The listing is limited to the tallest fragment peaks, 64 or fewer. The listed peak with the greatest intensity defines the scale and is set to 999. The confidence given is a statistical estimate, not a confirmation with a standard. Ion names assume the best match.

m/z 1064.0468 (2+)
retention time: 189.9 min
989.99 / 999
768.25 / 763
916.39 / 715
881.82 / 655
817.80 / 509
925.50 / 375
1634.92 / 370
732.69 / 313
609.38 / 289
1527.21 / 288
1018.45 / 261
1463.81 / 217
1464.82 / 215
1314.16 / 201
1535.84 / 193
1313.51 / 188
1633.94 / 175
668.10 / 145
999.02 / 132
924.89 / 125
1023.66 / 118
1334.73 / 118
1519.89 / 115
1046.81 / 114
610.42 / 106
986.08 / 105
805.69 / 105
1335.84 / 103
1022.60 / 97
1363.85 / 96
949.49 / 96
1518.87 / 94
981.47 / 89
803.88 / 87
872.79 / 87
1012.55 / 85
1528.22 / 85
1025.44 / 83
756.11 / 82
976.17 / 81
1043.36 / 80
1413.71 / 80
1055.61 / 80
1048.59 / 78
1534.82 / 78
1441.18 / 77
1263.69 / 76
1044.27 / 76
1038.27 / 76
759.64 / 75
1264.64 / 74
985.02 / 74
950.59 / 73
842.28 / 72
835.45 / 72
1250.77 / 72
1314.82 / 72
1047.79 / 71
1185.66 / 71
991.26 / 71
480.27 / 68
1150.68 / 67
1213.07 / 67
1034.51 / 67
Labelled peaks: b12(2+) (768.25) | b14(2+) (881.82) | b13(2+) (817.80) | b11(2+) (732.69) | b3 (609.38) | b11 (1463.81) | b11 13C (1464.82) | b13 (1633.94) | b10(2+) (668.10) | b10 (1334.73) | b3 13C (610.42) | b10 13C (1335.84) | b6 (949.49) | y14 (1518.87) | y10-17 (1048.59) | b12 (1534.82) | b9 (1263.69) | b9 13C (1264.64) | b6 13C (950.59) | b5 (835.45) | b2 (480.27) | a7 (1034.51)
Putative peptide: [TMT6plex]-HLEPENLSNAEAVQSFL
Probability correct: 0.99
Other possibilities: nothing close
Modified residues: a TMT 6/10/11-plex tag on the N-terminus | Calculated mass: 2126.0847 Da | Intensity explained: 40% | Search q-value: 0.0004 | Source protein: Microsomal triglyceride transfer protein large subunit (Mttp, D4A1W8) | Taxon: Rattus norvegicus | Neutral mass: 2126.079 Da | Residues whose order the peaks leave open: H1-L2, P4-E5, L7-N9, S15-L17

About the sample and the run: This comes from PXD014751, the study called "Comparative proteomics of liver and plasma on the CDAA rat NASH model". The biological material was derived from Rattus norvegicus. Sample conditions: strain: Han Wistar (RjHan:WI); time: 12 weeks on diet; diet: CDAA and CSAA animals mixed in one TMT plex. The proteins had been digested by trypsin. Mass spectrometer Orbitrap Fusion Lumos, fragmentation CID. Low-resolution MS/MS; allow 0.5 m/z on fragment masses.